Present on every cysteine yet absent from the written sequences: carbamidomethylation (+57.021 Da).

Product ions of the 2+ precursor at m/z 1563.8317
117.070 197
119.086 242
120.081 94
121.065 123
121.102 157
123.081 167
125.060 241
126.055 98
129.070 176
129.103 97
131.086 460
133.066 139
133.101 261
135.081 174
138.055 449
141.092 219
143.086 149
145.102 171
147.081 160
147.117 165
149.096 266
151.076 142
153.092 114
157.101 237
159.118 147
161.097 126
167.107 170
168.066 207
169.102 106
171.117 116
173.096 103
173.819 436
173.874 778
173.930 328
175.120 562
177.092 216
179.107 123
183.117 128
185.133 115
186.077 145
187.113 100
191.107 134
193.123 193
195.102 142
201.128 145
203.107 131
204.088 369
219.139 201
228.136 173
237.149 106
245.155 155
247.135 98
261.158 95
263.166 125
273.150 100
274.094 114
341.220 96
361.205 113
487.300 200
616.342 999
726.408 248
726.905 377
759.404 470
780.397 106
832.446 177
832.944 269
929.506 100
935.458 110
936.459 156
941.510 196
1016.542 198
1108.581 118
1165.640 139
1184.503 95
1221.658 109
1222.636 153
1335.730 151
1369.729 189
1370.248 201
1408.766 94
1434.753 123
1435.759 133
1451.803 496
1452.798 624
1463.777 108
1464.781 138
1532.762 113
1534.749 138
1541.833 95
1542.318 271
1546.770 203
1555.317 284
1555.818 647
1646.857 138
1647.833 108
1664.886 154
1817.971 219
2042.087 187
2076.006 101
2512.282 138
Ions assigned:
mz,ion
120.081,imm(F)
175.120,y1
261.158,b2
487.300,y4
616.342,y5
780.397,b6
832.446,y15^2
832.944,y15^2 iso1
941.510,y8
1108.581,b10
1165.640,y22-17^2
1221.658,b11
1451.803,y13
1452.798,y13 iso1
1463.777,b13
1464.781,b13 iso1
1555.317,p-17^2
1555.818,p-17^2 iso1
1646.857,y15-17
Sequence: FLEVQYLTGGLIEPDTPGRVPLDEALQR (confidence 90%)
Modifications: none; Precursor error: +2.9 ppm; Bond coverage: 10 of 27; Source protein: Plectin (PLEC, Q15149); Protein positions: 4524-4551; Measured neutral mass: 3125.649 Da

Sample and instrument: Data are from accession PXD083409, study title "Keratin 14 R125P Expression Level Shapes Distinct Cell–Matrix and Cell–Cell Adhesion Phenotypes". Sample organism: Homo sapiens. The sample: material: integrin adhesion complexes from keratinocytes; time: 72 h culture; extract: DTBP-crosslinked integrin adhesion complex isolation, in-gel trypsin digestion. Protease for the digest: trypsin. The data come from Q Exactive HF.